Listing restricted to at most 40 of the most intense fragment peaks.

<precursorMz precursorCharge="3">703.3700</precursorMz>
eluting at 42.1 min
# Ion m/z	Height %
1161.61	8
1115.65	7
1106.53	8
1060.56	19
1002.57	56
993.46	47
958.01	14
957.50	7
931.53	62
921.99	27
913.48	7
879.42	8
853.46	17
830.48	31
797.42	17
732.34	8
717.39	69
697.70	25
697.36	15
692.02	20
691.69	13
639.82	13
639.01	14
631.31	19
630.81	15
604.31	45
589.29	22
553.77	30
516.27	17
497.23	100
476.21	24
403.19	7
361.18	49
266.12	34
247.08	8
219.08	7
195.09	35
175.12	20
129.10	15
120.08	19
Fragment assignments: 175.12 = y1 +R, 361.18 = y3 +GE, 476.21 = y4 +D, 604.31 = y5 +K, 717.39 = y6 +I, 830.48 = y7 +I, 931.53 = y8 +T, 1002.57 = y9 +A, 1115.65 = y10 +I, 853.46 = y15^2, 921.99 = y16^2 +H, 957.50 = y17^2 +A, 195.09 = b2 +GH, 266.12 = b3 +A, 403.19 = b4 +H, 516.27 = b5 +L, 732.34 = b7 +TD, 879.42 = b8 +F, 993.46 = b9 +N, 497.23 = b9^2, 1106.53 = b10 +I, 553.77 = b10^2, 589.29 = b11^2 +A, 639.82 = b12^2 +T, 913.48 = y16-NH3^2, 630.81 = b12-H2O^2, 631.31 = b12-NH3^2, 697.36 = precursor-H2O^3, 697.70 = precursor-NH3^3, 120.08 = immonium F, 958.01 = y17^2 isotope
Proposed peptide: GHAHLTDFNIATIIKDGER - 99%
Calculated mass: 2107.0811 Da
Share of listed intensity explained: 88%
Species: Homo sapiens
Stretches of unproven order: G1-H2, T6-D7, G17-E18

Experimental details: The sample originates from Homo sapiens. Protein digestion was performed with trypsin. Fragmentation by HCD.